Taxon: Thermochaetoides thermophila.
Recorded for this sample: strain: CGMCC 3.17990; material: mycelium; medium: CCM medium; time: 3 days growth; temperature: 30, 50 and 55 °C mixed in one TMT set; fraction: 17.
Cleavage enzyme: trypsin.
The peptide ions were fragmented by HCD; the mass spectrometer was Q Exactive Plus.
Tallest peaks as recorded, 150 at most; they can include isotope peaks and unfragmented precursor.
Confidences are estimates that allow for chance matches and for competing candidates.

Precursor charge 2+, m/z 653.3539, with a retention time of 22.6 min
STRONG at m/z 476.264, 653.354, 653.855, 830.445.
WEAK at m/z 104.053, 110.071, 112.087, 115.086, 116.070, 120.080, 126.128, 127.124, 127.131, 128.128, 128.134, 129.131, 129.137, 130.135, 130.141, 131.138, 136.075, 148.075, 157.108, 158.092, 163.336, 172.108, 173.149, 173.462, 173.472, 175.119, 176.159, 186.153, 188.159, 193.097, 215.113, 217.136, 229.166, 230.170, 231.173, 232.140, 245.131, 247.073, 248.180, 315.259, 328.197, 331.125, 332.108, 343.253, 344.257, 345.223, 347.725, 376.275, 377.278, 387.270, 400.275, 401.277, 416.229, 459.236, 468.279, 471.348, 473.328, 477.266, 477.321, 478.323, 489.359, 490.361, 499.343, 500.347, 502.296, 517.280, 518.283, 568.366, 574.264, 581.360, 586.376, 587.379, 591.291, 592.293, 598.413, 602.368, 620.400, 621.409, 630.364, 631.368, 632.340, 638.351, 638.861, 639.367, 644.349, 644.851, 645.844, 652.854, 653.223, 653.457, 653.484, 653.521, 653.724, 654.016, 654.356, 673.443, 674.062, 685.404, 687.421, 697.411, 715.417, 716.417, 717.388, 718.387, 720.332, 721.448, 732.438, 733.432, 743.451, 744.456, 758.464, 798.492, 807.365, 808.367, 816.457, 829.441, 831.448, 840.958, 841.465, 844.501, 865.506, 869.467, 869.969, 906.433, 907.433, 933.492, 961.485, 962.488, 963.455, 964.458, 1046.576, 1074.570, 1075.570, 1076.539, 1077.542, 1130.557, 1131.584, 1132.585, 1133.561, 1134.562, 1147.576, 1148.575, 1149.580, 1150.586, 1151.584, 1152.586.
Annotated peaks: 175.119 y1 +R | 232.140 y2 +G | 345.223 y3 +L | 476.264 y4 +M | 591.291 y5 +D | 720.332 y6 +E | 807.365 y7 +S | 906.433 y8 +V | 963.455 y9 +G | 343.253 b1 +(tmt)-L | 400.275 b2 +G | 499.343 b3 +V | 586.376 b4 +S | 715.417 b5 +E | 830.445 b6 +D | 961.485 b7 +M | 1074.570 b8 +L | 1131.584 b9 +G | 157.108 y1-H2O | 158.092 y1-NH3 | 215.113 y2-NH3 | 328.197 y3-NH3 | 459.236 y4-NH3 | 574.264 y5-NH3 | 568.366 b4-H2O | 697.411 b5-H2O | 315.259 a1 | 471.348 a3 | 687.421 a5 | 933.492 a7 | 1046.576 a8 | 644.349 precursor-H2O²⁺ | 653.354 precursor²⁺ | 217.136 internal ML-CO | 245.131 internal ML | 247.073 internal DM | 332.108 internal SED | 104.053 imm. M | 112.087 imm. R-NH3 | 230.170 cleaved tag | 126.128 reporter | 127.124 reporter | 127.131 reporter | 128.128 reporter | 128.134 reporter | 129.131 reporter | 129.137 reporter | 130.135 reporter | 130.141 reporter | 131.138 reporter | 231.173 cleaved tag iso1 | 344.257 b1 iso1 | 401.277 b2 iso1 | 477.266 y4 iso1 | 500.347 b3 iso1 | 587.379 b4 iso1 | 592.293 y5 iso1 | 644.851 precursor-H2O²⁺ iso1 | 716.417 b5 iso1 | 808.367 y7 iso1 | 831.448 b6 iso1 | 907.433 y8 iso1 | 962.488 b7 iso1 | 964.458 y9 iso1 | 1075.570 b8 iso1 | 1132.585 b9 iso1
Candidates, best first: {"(tmt)-LGVSEDMLGR": 0.99}
Modified residues: a TMT 6/10/11-plex tag on the N-terminus
Formula: C52[13C]4H97N14[15N]O18S
Calculated mass: 1304.6961 Da
Share of listed intensity explained: 63%
Measured neutral mass: 1304.693 Da